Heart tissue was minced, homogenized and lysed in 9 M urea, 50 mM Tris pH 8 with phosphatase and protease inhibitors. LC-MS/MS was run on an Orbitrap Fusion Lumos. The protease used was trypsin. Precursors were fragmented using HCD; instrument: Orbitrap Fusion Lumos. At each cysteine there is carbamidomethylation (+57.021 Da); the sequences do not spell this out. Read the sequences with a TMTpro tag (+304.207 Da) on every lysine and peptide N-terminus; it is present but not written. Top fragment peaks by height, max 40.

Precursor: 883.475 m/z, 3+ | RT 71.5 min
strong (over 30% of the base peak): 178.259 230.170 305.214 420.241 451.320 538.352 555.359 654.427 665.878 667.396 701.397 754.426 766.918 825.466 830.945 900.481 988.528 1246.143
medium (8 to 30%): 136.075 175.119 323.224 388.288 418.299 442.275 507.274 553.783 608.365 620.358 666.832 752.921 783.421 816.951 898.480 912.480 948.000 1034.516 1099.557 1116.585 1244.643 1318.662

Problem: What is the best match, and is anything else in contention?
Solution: DSLYKDAMQYASESK
Assignment confidence: 99%

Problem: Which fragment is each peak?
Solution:
* 451.320 = y1
* 538.352 = y2
* 667.396 = y3
* 754.426 = y4
* 825.466 = y5
* 988.528 = y6
* 1116.585 = y7
* 1318.662 = y9
* 420.241 = b1
* 507.274 = b2
* 620.358 = b3
* 783.421 = b4
* 608.365 = b5++
* 665.878 = b6++
* 701.397 = b7++
* 766.918 = b8++
* 830.945 = b9++
* 912.480 = b10++
* 948.000 = b11++
* 1099.557 = b14++
* 136.075 = imm(Y)
* 305.214 = tag ion